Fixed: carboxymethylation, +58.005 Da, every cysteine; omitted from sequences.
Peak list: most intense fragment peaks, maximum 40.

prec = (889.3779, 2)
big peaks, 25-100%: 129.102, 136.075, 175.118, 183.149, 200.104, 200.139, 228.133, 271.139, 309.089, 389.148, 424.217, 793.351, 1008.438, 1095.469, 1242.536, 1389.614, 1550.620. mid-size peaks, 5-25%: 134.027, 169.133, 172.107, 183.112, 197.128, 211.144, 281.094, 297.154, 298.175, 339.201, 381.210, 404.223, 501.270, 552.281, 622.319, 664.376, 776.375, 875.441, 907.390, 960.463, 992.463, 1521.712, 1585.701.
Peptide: NICFFSTNCVEGTAR, 0.99
Modifications: only the fixed ones | Chemical formula: C74H112N20O27S2 | Intensity explained: 52% | Observed mass: 1776.741 Da | Order not fixed by the main ion series: N1-I2, C9-E11, G12-A14
Annotation: 175.118 [y1]; 200.139 [a2]; 228.133 [b2]; 281.094 [int(CF-CO)]; 309.089 [int(CF)]; 389.148 [b3]; 404.223 [y4]; 793.351 [y7]; 907.390 [y8]; 1008.438 [y9]; 1095.469 [y10]; 1242.536 [y11]; 1389.614 [y12]; 1550.620 [y13]

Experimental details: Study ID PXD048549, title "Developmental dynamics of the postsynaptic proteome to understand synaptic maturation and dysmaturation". The study covers Callithrix jacchus and Mus musculus. Conditions of this sample: health: normal; time: adult; extract: postsynaptic density fraction. The protease used was trypsin. Mass spectrometer Q Exactive HF-X, fragmentation HCD.